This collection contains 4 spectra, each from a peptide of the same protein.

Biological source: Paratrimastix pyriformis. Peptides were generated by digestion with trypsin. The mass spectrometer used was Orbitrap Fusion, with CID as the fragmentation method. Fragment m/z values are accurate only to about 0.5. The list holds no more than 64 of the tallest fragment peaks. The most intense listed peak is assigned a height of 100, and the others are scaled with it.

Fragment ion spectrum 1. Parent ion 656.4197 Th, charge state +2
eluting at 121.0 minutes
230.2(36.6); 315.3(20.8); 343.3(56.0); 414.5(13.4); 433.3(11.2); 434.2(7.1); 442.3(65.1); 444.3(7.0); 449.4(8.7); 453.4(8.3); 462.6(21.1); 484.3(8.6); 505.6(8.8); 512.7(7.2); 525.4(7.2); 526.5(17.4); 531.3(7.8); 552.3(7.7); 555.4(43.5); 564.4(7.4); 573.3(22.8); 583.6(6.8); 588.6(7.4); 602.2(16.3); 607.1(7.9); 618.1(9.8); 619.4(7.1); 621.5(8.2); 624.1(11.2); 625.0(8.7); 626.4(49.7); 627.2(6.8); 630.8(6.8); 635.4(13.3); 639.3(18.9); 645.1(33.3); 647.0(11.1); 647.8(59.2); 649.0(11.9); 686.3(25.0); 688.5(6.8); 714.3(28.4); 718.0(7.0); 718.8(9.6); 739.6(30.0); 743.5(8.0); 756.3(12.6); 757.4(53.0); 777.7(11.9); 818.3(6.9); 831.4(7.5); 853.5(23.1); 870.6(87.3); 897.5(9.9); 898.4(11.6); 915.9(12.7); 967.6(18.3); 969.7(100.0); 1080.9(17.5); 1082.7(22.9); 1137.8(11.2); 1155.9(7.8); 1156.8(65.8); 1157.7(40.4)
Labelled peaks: 969.7 is y9+; 870.6 is y8+; 442.3 is b2+; 647.8 is precursor-H2O++; 343.3 is b1+; 757.4 is y7+; 626.4 is b4+; 555.4 is b3+; 739.6 is b5+; 686.3 is y6+; 853.5 is b6+; 573.3 is y5+; 315.3 is a1+; 967.6 is b7+; 1080.9 is b8+; 414.5 is a2+; 1137.8 is b9+; 627.2 is b4+ 13C
Top hit: [+229.1629]-LVLALNNLGR
Estimated confidence: high

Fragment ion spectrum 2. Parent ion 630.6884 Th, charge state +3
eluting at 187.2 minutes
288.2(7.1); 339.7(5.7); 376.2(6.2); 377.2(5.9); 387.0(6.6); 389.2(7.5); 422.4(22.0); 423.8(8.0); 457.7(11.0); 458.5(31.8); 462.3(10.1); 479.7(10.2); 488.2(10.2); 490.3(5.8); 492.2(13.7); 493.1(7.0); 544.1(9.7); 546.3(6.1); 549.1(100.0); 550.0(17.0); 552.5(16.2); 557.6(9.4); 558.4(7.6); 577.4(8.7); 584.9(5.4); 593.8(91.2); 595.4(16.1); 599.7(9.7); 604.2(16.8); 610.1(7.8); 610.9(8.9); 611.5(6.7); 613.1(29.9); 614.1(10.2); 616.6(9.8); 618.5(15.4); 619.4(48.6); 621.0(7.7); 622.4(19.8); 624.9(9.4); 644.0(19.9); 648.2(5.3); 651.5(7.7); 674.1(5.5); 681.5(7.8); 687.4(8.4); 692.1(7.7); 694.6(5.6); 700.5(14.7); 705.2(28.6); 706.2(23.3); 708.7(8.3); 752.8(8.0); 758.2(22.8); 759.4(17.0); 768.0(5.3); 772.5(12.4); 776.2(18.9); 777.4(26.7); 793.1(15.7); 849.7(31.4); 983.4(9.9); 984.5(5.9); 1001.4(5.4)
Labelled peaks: 549.1 is b10-H2O++; 593.8 is b11++; 849.7 is b16-H2O++; 705.2 is y6+; 644.0 is b12++; 776.2 is y7+; 604.2 is y5+; 492.2 is b9-H2O++; 772.5 is b6+; 457.7 is b8++; 983.4 is b9-H2O+; 616.6 is y12++; 624.9 is precursor-H2O+++; 557.6 is b10++; 687.4 is y14++; 389.2 is y3+; 288.2 is y2+; 984.5 is b9-H2O+ 13C; 490.3 is y4+; 1001.4 is b9+
Top hit: [+229.1629]-EGTAAIAASLATNTTLR
Estimated confidence: high

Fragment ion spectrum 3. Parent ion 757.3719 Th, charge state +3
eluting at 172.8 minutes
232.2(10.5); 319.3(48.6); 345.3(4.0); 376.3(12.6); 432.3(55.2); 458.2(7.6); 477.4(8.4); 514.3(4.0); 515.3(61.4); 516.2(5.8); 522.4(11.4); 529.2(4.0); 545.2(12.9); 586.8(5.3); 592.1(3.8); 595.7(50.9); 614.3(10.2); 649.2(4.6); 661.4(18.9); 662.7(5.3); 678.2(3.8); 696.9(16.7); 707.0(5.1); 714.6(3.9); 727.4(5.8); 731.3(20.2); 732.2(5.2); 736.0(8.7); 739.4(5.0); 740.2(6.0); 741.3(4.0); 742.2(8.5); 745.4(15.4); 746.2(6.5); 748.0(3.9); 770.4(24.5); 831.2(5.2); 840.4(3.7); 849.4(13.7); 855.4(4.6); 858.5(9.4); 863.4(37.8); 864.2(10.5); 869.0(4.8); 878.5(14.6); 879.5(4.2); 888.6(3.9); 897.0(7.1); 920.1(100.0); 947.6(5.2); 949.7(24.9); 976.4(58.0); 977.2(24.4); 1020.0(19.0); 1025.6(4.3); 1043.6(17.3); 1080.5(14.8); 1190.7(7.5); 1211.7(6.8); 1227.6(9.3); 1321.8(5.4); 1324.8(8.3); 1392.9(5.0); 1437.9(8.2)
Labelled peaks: 920.1 is b14++; 515.3 is b3+; 976.4 is b15++; 432.3 is y4+; 595.7 is b9++; 319.3 is y3+; 863.4 is b13++; 770.4 is b12++; 1020.0 is b16++; 661.4 is b10++; 1043.6 is b8+; 696.9 is b11++; 1080.5 is y9+; 878.5 is y7+; 522.4 is b8++; 232.2 is y2+; 614.3 is y10++; 858.5 is b6+; 1227.6 is y10+; 1190.7 is b9+; 516.2 is b3+ 13C; 727.4 is b5+; 1321.8 is b10+; 586.8 is b9-H2O++; 707.0 is y12++; 1025.6 is b8-H2O+; 879.5 is y7+ 13C; 345.3 is b1+; 840.4 is b6-H2O+
Top hit: [+229.1629]-DAVPDMGQFMAM[+15.9949]WLISGR
Estimated confidence: high

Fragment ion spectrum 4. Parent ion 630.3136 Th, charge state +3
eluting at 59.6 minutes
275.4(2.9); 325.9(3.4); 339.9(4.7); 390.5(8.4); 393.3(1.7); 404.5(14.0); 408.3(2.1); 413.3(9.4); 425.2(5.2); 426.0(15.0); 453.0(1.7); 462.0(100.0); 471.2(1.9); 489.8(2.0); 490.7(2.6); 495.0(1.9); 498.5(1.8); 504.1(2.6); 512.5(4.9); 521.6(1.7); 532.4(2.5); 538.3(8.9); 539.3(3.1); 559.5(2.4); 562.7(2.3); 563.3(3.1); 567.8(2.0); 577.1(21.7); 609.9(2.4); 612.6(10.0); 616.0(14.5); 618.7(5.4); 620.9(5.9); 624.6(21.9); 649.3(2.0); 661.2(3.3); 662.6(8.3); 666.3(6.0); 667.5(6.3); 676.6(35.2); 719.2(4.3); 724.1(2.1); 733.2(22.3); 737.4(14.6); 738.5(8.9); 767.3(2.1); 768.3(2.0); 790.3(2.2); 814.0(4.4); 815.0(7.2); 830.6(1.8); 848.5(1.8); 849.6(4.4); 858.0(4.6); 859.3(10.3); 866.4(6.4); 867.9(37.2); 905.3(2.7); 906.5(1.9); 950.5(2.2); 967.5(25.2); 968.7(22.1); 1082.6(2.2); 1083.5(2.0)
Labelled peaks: 462.0 is b5++; 676.6 is b9++; 967.5 is y8+; 733.2 is b10++; 624.6 is precursor-H2O+++; 577.1 is b7++; 737.4 is y6+; 404.5 is b4++; 612.6 is b8++; 738.5 is y6+ 13C; 538.3 is y4+; 866.4 is y7+; 666.3 is y5+; 425.2 is y3+; 858.0 is b12++; 539.3 is y4+ 13C; 532.4 is b2-NH3+; 1082.6 is y9+; 950.5 is y8-NH3+; 649.3 is y5-NH3+
Top hit: [+229.1629]-YREEDTEAQLYSR
Estimated confidence: high

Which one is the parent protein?
Ubiquitinconjugating enzyme subfamily protein (PAPYR_6789, A0ABQ8UK41).

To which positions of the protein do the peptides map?
YREEDTEAQLYSR (145-157), DAVPDMGQFMAMWLISGR (371-388), LVLALNNLGR (1118-1127), EGTAAIAASLATNTTLR (1128-1144).

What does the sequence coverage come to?
4% (58 of 1479 residues).